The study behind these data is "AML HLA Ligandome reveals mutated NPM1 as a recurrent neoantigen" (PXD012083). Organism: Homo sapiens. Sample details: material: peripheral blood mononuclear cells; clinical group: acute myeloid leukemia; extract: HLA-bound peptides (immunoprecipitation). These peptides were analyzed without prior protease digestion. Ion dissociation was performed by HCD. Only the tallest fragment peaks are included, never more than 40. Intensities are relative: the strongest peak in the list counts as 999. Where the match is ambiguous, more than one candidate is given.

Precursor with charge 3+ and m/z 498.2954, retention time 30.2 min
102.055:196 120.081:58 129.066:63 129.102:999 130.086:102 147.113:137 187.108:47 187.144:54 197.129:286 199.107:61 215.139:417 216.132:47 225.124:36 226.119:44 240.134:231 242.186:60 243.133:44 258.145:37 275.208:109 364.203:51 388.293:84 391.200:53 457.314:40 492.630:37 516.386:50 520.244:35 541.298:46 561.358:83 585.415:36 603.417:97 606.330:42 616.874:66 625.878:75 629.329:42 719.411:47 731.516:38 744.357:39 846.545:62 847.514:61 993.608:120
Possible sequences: {"EIEKFDKSKLKK": "secure, 99%"}
Modifications: none
Molecular formula: C68H117N17O20
Precursor mass error: -1.1 ppm
Cleavages seen: 10 of 11
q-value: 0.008
Precursor neutral mass: 1491.864 Da
Stretches of unproven order: E1-I2
Marked peaks:
102.06	a1
120.08	Imm-F
129.10	y1-18
130.09	y1-17
147.11	y1
215.14	a2
216.13	internal-KS
225.12	b2-18
240.13	internal-EK-18
242.19	internal-KL
243.13	b2
258.15	internal-EK
275.21	y2
388.29	y3
391.20	internal-KFD
457.31	internal-KSKL
492.63	prec-17^3+
516.39	y4
520.24	internal-EKFD
561.36	y9^2+
585.42	y5-18
603.42	y5
616.87	y10-18^2+
625.88	y10^2+
629.33	b5-18
731.52	y6
744.36	b6-18
846.55	y7
993.61	y8